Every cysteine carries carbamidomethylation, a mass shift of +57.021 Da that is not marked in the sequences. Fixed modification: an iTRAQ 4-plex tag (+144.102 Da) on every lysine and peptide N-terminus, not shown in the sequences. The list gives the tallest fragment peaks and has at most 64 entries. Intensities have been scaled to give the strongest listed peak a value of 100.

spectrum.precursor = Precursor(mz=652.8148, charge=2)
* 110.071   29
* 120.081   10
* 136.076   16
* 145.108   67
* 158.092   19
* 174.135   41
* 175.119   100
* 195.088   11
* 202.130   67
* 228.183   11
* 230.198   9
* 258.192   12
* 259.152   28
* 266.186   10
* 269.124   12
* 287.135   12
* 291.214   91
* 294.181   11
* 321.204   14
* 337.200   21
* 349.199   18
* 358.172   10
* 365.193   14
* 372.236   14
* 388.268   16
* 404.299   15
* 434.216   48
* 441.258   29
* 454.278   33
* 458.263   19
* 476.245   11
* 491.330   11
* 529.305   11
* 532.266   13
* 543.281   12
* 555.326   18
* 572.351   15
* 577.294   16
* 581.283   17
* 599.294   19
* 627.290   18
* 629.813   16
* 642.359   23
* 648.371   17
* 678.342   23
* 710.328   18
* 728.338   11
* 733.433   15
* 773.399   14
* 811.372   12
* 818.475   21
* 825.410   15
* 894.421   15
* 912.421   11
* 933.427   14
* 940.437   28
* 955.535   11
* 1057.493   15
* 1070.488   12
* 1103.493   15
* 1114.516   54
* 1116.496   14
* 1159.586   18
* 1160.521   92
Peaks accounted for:
ion	m/z
immonium F	120.08
immonium Y	136.08
intact tag	145.11
y1-NH3	158.09
a1	174.14
y1	175.12
b1	202.13
y2-NH3	287.14
a2	337.20
y3-NH3	358.17
b2	365.19
y4	476.25
y5	577.29
a4	599.29
b4	627.29
y6	678.34
b5-H2O	710.33
b5	728.34
b6-H2O	811.37
y7	825.41
b7-H2O	912.42
y8	940.44
y9	1103.49
ID: GYN(deam)FTTTAER, high
PTMs: deamidation on N3 | Theoretical neutral mass: 1303.6166 Da | Bond coverage: 7 of 9 | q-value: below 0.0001 | Protein match: Beta-actin-like protein 2 (Actbl2, Q8BFZ3) | Location: 198-207 | Organism: Mus musculus | Order not fixed by the main ion series: T7-E9

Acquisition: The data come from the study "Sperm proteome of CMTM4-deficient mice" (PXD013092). The sample was taken from Mus musculus. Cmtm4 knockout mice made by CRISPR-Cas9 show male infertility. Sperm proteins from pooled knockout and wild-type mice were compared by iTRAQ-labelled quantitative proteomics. Sample details: material: sperm; itraq mix: Cmtm4 knockout and wild type. The proteins had been digested by trypsin. Measured on Q Exactive.